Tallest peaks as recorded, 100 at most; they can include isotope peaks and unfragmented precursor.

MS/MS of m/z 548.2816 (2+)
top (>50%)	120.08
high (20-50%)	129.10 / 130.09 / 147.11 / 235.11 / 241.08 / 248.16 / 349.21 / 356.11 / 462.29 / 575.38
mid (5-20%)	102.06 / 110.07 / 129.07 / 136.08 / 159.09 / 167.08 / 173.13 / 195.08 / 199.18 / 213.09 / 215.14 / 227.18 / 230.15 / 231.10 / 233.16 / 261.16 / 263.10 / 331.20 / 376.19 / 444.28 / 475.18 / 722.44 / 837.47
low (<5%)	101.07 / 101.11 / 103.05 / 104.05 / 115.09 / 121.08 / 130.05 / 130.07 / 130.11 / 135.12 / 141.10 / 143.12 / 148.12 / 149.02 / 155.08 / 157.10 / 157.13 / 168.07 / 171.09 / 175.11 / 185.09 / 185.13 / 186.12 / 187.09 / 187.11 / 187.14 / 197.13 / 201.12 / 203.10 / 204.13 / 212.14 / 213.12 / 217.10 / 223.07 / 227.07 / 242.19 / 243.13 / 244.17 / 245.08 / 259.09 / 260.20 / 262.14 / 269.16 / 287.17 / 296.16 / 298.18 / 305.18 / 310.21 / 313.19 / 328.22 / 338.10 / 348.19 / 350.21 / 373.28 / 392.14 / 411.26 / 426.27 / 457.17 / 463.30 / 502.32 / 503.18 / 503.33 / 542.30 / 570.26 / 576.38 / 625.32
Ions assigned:
m/z 147.11: y1 +K
m/z 248.16: y2 +T
m/z 349.21: y3 +T
m/z 462.29: y4 +I
m/z 575.38: y5 +I
m/z 722.44: y6 +F
m/z 837.47: y7 +D
m/z 259.09: b2 +EE
m/z 129.10: y1-H2O
m/z 130.09: y1-NH3
m/z 230.15: y2-H2O
m/z 331.20: y3-H2O
m/z 444.28: y4-H2O
m/z 241.08: b2-H2O
m/z 356.11: b3-H2O
m/z 503.18: b4-H2O
m/z 102.06: a1
m/z 231.10: a2
m/z 175.11: internal TT-CO
m/z 185.09: internal TT-H2O
m/z 187.14: internal IT-CO
m/z 197.13: internal IT-H2O
m/z 199.18: internal II-CO
m/z 203.10: internal TT
m/z 215.14: internal IT
m/z 227.07: internal ED-H2O
m/z 227.18: internal II
m/z 233.16: internal FI-CO
m/z 235.11: internal DF-CO
m/z 245.08: internal ED
m/z 261.16: internal FI
m/z 263.10: internal DF
m/z 310.21: internal IIT-H2O
m/z 328.22: internal IIT
m/z 376.19: internal DFI
m/z 392.14: internal EDF
m/z 101.11: imm(K)
m/z 120.08: imm(F)
m/z 121.08: imm(F) isotope
m/z 148.12: y1 isotope
m/z 350.21: y3 isotope
m/z 463.30: y4 isotope
m/z 576.38: y5 isotope
Possible identities:
1. EEDFIITTK, probability 0.99
Modifications: none
Chemical formula: C49H78N10O18
Calculated mass: 1094.5496 Da
Mass error: -0.8 ppm
Intensity explained: 74%
Source protein: Cholinesterase (Bche, Q03311)
Residues: 30-38
Species: Mus musculus
Peptide ends: one end was not made by the enzyme
Stretches of unproven order: none

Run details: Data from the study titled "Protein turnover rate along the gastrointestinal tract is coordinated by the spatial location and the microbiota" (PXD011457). Organism of origin: Mus musculus. The digestion used trypsin. Fragmentation = HCD.